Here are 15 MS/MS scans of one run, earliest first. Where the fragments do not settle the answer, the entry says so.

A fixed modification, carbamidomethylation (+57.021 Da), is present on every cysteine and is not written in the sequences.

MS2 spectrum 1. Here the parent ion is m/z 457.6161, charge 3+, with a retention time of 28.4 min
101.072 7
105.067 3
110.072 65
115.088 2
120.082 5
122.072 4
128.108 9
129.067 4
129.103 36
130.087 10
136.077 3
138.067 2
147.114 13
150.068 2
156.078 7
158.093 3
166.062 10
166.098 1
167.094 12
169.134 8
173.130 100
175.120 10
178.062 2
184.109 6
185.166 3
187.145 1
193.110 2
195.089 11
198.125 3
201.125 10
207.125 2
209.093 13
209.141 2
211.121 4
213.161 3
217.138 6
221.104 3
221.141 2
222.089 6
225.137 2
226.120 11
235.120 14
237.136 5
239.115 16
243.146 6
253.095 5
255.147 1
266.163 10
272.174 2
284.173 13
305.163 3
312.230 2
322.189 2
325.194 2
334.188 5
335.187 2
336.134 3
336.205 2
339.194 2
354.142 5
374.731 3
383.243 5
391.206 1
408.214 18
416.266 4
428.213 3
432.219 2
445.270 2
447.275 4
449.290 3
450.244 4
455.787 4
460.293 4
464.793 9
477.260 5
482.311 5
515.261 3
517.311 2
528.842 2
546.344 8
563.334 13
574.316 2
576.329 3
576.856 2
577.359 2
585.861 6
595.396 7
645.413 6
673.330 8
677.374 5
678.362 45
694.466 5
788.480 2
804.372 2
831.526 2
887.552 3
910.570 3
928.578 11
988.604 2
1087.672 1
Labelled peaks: a2 at 173.13, immonium H at 110.07, y1-H2O at 129.10, y1 at 147.11, y2 at 284.17, y8 at 928.58, y2-H2O at 266.16, b2 at 201.13, y1-NH3 at 130.09, y8++ at 464.79, PHVLV internal at 546.34, y5 at 595.40, y10++ at 585.86, PHVLVV internal at 645.41, y3 at 383.24, b6 at 677.37, NKPH internal at 477.26, y4 at 482.31, y6 at 694.47, PHV internal at 334.19, PHVL internal at 447.28, y7++ at 416.27, HVLV internal at 449.29, VVH internal at 336.21, y7 at 831.53, b8++ at 445.27, VLV internal at 312.23, b9 at 988.60, b6++ at 339.19, y9++ at 528.84, b10 at 1087.67
Call: SINKPHVLVVHK - 99%
Mods: none; Backbone bonds with an ion: 10 of 11; Protein match: Isocitrate dehydrogenase [NAD] subunit 2, mitochondrial (IDH2, A0A1D8PGS5); Protein's organism: Candida albicans; Residues whose order the peaks leave open: S1-I2

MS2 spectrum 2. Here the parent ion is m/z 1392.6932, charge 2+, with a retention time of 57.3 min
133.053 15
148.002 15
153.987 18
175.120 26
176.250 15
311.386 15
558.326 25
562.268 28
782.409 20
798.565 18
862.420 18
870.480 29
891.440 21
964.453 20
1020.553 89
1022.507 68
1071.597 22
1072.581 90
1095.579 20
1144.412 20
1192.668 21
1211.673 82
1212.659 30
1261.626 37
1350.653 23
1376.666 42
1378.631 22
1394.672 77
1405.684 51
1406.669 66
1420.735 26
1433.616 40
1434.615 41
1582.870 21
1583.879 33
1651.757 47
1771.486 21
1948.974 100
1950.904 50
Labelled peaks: none made
Call: no peptide assigned

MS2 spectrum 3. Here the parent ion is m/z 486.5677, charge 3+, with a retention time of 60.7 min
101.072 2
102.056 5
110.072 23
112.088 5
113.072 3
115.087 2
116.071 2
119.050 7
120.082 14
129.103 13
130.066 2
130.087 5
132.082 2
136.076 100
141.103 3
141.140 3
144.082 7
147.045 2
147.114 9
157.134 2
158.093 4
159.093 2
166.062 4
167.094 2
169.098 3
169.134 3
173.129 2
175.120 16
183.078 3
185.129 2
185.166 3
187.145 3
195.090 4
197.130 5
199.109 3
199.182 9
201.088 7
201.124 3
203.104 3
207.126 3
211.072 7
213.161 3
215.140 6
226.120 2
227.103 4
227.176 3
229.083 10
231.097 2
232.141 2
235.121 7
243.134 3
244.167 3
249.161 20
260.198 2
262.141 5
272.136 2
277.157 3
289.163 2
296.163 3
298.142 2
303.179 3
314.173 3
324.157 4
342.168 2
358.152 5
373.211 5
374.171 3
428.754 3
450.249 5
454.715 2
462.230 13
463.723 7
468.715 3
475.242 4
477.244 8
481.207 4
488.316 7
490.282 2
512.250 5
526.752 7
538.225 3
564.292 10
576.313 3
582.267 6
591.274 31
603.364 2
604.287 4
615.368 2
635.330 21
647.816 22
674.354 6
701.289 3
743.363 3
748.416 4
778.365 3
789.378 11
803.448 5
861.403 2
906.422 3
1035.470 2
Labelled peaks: immonium Y at 136.08, y8++ at 591.27, y9++ at 647.82, a2 at 249.16, y1 at 175.12, y6++ at 462.23, y7++ at 526.75, y8-H2O++ at 582.27, immonium E at 102.06, immonium R-NH3 at 112.09, y1-NH3 at 158.09, y4 at 604.29, y3 at 475.24, y5-NH3 at 743.36, y6-NH3 at 906.42, b2 at 277.16, immonium W at 159.09, y2 at 289.16, y7-NH3 at 1035.47, y2-NH3 at 272.14
Call: YLEEYREWNR - 99%
Mods: none; Backbone bonds with an ion: 8 of 9; Protein match: HIG1 domain-containing protein (CAALFM_C108610CA, Q59QA9); Protein's organism: Candida albicans; Residues whose order the peaks leave open: Y5-R6

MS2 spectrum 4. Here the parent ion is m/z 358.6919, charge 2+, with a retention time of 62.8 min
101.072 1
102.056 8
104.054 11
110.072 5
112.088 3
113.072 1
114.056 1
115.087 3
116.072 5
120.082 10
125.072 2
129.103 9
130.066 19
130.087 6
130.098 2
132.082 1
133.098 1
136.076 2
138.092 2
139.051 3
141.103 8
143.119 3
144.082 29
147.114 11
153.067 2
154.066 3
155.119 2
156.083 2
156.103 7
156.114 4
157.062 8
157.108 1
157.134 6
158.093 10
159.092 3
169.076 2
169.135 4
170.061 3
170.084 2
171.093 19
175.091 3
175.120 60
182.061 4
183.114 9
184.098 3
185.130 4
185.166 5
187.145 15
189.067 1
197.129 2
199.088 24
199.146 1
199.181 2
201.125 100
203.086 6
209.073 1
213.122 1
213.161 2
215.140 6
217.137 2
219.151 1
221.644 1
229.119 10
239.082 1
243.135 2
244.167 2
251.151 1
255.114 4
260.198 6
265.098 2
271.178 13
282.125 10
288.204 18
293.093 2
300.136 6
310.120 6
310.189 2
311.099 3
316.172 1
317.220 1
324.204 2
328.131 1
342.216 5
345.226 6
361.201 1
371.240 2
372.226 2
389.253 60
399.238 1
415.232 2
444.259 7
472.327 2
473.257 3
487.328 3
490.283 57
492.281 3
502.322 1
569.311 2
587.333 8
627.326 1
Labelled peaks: none made
Call: no confident match

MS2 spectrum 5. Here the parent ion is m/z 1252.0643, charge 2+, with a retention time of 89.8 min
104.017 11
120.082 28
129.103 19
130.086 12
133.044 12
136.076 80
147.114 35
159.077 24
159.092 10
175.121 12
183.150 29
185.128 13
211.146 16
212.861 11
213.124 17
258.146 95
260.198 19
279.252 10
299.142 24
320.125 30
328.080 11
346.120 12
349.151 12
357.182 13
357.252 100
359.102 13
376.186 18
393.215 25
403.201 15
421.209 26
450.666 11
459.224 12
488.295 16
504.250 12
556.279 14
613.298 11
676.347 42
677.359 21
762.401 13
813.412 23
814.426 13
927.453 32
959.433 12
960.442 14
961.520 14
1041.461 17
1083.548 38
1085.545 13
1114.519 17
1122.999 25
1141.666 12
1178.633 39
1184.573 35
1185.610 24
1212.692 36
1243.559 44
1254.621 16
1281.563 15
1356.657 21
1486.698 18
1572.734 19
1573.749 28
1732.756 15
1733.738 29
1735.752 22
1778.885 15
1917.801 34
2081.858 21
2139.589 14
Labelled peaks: none made
Call: not identified
A peptide near this m/z would explain some peaks: TGVYYGQCSELCGVNHGMMPIK (2+), giving y1 at 147.11, b2 at 159.08, b3 at 258.15, y2 at 260.20, y3 at 357.25, b4 at 421.21, y7 at 813.41, y8 at 927.45, y10 at 1083.55, y12 at 1356.66, y14 at 1572.73, y15 at 1732.76

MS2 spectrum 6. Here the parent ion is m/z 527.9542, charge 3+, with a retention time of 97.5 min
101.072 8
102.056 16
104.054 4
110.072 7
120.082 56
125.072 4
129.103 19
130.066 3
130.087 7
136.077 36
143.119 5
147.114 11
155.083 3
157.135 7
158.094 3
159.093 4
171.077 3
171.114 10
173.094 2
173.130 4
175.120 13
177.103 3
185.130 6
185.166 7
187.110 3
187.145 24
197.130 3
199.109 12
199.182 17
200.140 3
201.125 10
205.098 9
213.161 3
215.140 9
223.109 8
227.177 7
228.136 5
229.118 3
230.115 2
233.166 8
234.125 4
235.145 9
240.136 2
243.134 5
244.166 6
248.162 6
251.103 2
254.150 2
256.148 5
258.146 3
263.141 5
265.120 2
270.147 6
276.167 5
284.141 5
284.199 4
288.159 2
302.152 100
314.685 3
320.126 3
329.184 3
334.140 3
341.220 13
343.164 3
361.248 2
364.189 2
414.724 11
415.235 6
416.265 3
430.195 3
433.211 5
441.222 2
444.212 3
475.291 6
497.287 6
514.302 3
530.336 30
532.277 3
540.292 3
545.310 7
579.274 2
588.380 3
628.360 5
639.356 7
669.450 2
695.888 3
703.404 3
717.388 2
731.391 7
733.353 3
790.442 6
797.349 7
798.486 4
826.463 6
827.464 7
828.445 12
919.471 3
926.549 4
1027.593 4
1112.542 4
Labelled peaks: immonium F at 120.08, immonium Y at 136.08, y1-H2O at 129.10, immonium E at 102.06, y3 at 341.22, y1 at 147.11, y3++ at 171.11, b2 at 205.10, immonium Q at 101.07, y1-NH3 at 130.09, y2 at 244.17, b4 at 433.21, a2 at 177.10, b3 at 320.13
Call: FGDIEFQYIKPPK - 85%
Mods: none; Backbone bonds with an ion: 6 of 12; Protein match: Uncharacterized protein (CAALFM_C108900WA, A0A1D8PEG9); Protein's organism: Candida albicans; Residues whose order the peaks leave open: F1-G2, E5-K10
Probable second peptide in the scan: IIPWEGLAR (2+), giving y1 at 175.12, b2 at 227.18, y4 at 416.27, y5 at 545.31, b5 at 639.36, y6 at 731.39, y7 at 828.45

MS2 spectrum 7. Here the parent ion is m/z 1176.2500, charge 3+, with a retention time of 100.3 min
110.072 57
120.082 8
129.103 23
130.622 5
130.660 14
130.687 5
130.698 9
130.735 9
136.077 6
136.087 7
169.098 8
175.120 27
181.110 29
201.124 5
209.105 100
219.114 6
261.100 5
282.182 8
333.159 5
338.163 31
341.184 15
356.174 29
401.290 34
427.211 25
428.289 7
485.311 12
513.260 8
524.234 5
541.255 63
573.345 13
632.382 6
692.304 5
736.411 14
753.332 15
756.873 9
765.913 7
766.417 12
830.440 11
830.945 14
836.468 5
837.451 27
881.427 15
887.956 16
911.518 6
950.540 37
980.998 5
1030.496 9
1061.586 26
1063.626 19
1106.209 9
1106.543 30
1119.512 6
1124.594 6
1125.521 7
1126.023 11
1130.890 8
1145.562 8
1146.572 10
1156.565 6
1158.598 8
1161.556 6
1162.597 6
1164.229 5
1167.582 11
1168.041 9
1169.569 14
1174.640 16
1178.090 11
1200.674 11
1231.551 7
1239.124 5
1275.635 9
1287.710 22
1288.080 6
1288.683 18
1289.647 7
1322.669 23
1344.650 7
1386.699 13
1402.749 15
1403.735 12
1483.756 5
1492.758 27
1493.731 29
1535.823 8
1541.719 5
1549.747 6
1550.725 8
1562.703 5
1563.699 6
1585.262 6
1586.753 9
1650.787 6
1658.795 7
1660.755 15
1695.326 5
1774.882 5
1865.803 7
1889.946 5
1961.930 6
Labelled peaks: none made
Call: unassigned

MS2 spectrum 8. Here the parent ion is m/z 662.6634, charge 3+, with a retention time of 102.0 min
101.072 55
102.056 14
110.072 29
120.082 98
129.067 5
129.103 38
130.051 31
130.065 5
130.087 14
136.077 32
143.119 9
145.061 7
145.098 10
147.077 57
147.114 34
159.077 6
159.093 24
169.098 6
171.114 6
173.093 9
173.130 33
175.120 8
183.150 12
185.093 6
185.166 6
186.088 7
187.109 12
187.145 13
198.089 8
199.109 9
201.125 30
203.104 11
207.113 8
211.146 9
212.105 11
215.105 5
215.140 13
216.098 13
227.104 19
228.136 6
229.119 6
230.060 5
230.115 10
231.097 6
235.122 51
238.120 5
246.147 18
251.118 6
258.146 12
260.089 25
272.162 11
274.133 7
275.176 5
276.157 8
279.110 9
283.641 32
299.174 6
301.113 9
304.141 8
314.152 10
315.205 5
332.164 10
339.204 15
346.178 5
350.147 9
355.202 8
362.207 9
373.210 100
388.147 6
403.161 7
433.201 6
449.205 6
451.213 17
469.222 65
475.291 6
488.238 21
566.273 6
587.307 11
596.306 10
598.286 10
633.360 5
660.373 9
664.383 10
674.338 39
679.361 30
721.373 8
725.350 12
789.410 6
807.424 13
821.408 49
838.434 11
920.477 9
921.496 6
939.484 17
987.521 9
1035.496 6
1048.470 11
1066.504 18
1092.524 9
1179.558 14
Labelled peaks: y3 at 373.21, immonium F at 120.08, b4 at 469.22, immonium Q at 101.07, b2 at 235.12, y7 at 821.41, y6 at 674.34, y1-H2O at 129.10, y1 at 147.11, b5++ at 283.64, b6 at 679.36, immonium H at 110.07, SGD internal at 260.09, y4 at 488.24, PE internal at 227.10, b10 at 1066.50, b4-H2O at 451.21, PLQ internal at 339.20, y1-NH3 at 130.09, y11 at 1179.56, immonium E at 102.06, b7 at 807.42, QS internal at 216.10, PL-CO internal at 183.15, y2-H2O at 258.15, y3++ at 187.11, y5 at 587.31, PSF internal at 332.16, PLQSGD internal at 598.29, PSF-H2O internal at 314.15, PL internal at 211.15, y10 at 1092.52, PE-CO internal at 199.11, y8 at 920.48, QS-H2O internal at 198.09, b3-H2O at 304.14, y3-H2O at 355.20, y2 at 276.16, SG internal at 145.06, b5 at 566.27, DVFS internal at 449.21, y9 at 1035.50, b7-H2O at 789.41, QSGD internal at 388.15, PS internal at 185.09, DV internal at 215.11
Call: HPSFPLQSGDVFSVDPEK - 99%
Mods: none; Backbone bonds with an ion: 15 of 17; Protein match: Small ribosomal subunit protein uS4m (CAALFM_CR04140WA, Q5A6Q6); Protein's organism: Candida albicans; Residues whose order the peaks leave open: H1-P2, S3-F4

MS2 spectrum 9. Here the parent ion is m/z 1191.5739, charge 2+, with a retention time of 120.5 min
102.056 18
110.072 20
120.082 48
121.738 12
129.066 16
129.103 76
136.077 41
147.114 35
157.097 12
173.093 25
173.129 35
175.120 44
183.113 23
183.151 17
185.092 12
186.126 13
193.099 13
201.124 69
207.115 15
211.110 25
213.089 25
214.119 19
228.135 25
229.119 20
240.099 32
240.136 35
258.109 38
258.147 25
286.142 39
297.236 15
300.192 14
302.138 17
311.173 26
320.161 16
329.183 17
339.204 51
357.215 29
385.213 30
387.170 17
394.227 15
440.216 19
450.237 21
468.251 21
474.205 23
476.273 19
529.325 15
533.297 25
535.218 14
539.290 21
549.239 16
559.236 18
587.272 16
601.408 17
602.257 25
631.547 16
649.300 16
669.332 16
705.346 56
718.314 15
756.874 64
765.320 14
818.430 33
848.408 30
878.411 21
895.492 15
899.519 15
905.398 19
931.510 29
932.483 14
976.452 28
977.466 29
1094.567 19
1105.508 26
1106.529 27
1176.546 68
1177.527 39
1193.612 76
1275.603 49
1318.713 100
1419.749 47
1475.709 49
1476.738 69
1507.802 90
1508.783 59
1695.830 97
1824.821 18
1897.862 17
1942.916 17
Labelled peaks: none made
Call: not identified
A peptide near this m/z would explain some peaks: EQFSGENISIVAEGANEEDLTK (2+), giving y1 at 147.11, b2 at 258.11, y4 at 476.27, b8 at 905.40, y9 at 976.45, y10 at 1105.51, y11 at 1176.55, y12 at 1275.60

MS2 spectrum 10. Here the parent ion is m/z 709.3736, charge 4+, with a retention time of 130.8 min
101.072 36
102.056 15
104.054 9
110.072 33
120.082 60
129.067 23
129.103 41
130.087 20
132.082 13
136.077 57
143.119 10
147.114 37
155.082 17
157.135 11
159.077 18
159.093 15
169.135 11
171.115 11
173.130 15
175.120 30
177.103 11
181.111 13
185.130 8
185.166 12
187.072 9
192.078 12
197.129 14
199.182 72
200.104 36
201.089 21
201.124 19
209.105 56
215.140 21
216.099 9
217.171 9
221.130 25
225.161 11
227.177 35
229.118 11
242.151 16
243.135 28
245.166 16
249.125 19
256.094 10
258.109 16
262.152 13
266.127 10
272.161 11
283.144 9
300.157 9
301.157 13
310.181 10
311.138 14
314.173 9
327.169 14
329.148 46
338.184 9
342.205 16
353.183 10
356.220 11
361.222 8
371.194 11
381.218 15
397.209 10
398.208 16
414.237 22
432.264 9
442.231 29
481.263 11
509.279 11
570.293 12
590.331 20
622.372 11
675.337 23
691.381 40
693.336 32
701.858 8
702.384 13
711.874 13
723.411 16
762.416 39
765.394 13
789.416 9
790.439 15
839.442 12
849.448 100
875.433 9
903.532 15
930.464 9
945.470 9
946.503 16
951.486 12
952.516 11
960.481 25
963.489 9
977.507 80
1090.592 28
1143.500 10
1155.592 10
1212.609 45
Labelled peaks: none made
Call: no confident match
A peptide near this m/z would explain some peaks: AGAELQSATSAAVSR (2+), giving b2 at 129.07, y1 at 175.12, b3 at 200.10, y2 at 262.15, b4 at 329.15, y3 at 361.22, b5 at 442.23, y9 at 849.45, y10 at 977.51, y11 at 1090.59

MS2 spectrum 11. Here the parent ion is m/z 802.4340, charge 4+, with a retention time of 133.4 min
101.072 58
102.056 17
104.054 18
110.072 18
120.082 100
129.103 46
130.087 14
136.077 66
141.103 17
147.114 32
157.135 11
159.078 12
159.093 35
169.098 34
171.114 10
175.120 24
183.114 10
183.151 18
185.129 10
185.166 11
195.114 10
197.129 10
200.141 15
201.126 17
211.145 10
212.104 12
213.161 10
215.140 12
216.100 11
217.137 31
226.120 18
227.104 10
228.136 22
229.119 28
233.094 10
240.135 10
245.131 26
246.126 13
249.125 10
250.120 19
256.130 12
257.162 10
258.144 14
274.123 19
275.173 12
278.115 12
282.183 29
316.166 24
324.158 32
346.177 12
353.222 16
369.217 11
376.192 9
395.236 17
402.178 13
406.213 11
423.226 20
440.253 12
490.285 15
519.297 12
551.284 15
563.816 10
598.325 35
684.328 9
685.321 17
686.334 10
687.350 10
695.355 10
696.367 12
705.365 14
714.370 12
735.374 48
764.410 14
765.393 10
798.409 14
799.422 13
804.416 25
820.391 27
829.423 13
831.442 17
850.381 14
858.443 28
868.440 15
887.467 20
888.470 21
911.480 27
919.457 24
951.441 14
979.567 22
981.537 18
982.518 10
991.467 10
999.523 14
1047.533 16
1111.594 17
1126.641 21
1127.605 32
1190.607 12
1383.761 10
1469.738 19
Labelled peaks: none made
Call: none found
A peptide near this m/z would explain some peaks: KLVGNPQLEFVASPALAPPEVQVDADLMQK (4+), giving y1 at 147.11, y2 at 275.17, y3 at 406.21, y4 at 519.30, y6 at 705.37, y7 at 820.39, y8 at 919.46, b13 at 1383.76, y13 at 1469.74

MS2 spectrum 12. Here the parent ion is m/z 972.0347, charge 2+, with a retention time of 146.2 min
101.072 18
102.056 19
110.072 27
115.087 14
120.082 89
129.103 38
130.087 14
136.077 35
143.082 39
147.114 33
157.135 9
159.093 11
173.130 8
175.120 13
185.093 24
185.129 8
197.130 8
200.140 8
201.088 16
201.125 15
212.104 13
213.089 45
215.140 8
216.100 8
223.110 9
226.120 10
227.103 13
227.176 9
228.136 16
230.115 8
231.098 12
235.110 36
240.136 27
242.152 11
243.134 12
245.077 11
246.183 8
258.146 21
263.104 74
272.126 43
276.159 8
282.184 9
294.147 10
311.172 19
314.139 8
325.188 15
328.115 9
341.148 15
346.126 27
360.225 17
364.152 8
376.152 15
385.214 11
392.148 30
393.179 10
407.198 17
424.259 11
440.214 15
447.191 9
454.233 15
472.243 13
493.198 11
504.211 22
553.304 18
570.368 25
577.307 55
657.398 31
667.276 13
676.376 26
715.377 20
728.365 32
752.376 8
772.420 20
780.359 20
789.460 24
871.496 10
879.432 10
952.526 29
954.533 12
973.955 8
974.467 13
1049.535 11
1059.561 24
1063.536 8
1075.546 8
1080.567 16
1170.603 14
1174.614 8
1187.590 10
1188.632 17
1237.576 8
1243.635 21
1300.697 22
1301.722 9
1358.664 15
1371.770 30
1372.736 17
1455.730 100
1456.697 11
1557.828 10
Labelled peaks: none made
Call: unknown

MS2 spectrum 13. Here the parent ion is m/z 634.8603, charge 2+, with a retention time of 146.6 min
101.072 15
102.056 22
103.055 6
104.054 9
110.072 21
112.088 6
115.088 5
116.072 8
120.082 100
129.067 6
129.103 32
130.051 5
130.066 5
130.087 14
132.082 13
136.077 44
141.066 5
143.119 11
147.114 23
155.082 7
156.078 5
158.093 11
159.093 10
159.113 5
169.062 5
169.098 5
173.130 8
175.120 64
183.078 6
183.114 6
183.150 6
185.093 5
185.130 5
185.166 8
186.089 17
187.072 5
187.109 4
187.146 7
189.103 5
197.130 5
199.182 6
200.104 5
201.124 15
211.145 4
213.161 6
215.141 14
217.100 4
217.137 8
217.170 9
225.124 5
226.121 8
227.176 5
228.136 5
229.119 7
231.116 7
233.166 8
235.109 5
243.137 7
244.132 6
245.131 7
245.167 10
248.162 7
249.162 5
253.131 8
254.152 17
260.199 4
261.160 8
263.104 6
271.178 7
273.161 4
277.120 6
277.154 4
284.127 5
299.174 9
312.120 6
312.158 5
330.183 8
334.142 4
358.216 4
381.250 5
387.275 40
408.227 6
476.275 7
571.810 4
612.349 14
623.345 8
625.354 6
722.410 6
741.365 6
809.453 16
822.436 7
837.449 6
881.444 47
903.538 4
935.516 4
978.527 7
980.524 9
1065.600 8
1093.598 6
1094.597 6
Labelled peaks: none made
Call: none found

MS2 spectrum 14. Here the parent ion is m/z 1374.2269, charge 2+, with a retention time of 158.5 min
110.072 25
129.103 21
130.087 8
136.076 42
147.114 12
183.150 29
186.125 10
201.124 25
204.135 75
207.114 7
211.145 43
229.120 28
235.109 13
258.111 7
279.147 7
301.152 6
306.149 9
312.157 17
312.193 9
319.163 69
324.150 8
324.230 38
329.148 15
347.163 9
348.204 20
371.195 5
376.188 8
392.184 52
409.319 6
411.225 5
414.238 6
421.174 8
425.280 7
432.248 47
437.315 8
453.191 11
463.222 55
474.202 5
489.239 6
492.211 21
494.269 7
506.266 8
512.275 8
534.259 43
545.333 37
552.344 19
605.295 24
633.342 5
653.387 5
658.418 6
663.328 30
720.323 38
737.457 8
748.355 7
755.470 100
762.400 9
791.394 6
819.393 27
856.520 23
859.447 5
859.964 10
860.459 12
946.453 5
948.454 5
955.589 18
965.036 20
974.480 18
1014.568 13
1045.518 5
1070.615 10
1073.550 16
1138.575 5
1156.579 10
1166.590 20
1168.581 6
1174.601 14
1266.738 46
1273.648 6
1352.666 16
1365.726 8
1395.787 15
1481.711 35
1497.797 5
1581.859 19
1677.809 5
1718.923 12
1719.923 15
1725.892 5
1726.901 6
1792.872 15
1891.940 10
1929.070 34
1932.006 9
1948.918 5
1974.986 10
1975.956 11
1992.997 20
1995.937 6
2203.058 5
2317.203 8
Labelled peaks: y7 at 755.47, y2 at 204.14, y3 at 319.16, b4 at 463.22, b3 at 392.18, y4 at 432.25, y12 at 1266.74, b5 at 534.26, PI internal at 211.15, immonium Y at 136.08, b7 at 720.32, PLL internal at 324.23, y5 at 545.33, b13 at 1481.71, y17 at 1929.07, PIHWE internal at 663.33, PI-CO internal at 183.15, b2 at 229.12, b8 at 819.39, a2 at 201.12, immonium H at 110.07, b6 at 605.30, y8 at 856.52, y1-H2O at 129.10, b11 at 1166.59, b18 at 1993.00, PIH internal at 348.20, y17++ at 965.04, PLLID internal at 552.34, y14 at 1581.86, y9 at 955.59, DVP internal at 312.16, b12 at 1352.67, y15 M+1 at 1719.92, AAAD internal at 329.15, b16 at 1792.87, y13 at 1395.79, y18++ at 1014.57, YA internal at 235.11, y15 at 1718.92, y15++ M+1 at 860.46, y1 at 147.11, HWE internal at 453.19, b17 at 1891.94, y2-H2O at 186.13, b18-H2O at 1974.99, y10 at 1070.62, y15++ at 859.96, YAA internal at 306.15, TPL internal at 312.19, PVDVT internal at 512.28, PLLI internal at 437.32, y1-NH3 at 130.09, HW internal at 324.15, a5 at 506.27, y7-H2O at 737.46, YA-CO internal at 207.11, TPLL internal at 425.28, AAD internal at 258.11, y3-H2O at 301.15, a8 at 791.39, y6 at 658.42, y4-H2O at 414.24, PVDV internal at 411.23, b19++ at 1045.52
Call: DIYAAADVPIHWEPVDVTPLLIDGK - 99%
Mods: none; Backbone bonds with an ion: 21 of 24; Protein match: Isocitrate dehydrogenase [NAD] subunit 2, mitochondrial (IDH2, A0A1D8PGS5); Protein's organism: Candida albicans; Residues whose order the peaks leave open: D1-I2, P9-I10, P14-V15

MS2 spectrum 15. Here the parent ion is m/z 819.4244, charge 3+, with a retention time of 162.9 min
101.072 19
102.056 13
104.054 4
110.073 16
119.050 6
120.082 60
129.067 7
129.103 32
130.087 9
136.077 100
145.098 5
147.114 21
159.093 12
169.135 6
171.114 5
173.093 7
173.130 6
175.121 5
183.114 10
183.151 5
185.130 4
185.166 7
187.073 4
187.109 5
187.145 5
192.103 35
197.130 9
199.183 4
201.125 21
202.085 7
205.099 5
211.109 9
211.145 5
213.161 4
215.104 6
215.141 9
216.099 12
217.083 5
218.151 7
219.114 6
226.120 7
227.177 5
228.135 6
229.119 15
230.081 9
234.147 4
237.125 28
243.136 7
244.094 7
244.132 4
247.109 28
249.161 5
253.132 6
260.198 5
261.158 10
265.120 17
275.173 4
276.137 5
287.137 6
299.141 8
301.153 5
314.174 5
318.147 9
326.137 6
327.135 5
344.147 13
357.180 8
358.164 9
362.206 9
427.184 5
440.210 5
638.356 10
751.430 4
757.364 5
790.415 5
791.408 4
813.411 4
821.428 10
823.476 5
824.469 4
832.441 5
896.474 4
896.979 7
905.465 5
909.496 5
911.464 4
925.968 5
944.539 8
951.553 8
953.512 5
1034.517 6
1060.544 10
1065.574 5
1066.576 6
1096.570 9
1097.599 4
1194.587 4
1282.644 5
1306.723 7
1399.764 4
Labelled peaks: none made
Call: unassigned

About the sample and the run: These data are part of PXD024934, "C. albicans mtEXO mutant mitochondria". The origin of the sample is Candida albicans. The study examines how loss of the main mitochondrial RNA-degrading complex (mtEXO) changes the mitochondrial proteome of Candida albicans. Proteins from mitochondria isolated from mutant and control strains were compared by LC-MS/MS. Sample details: material: isolated mitochondria; extract: FASP trypsin digest. Peptides were generated by digestion with trypsin. How were the spectra acquired? On LTQ Orbitrap Elite, using HCD.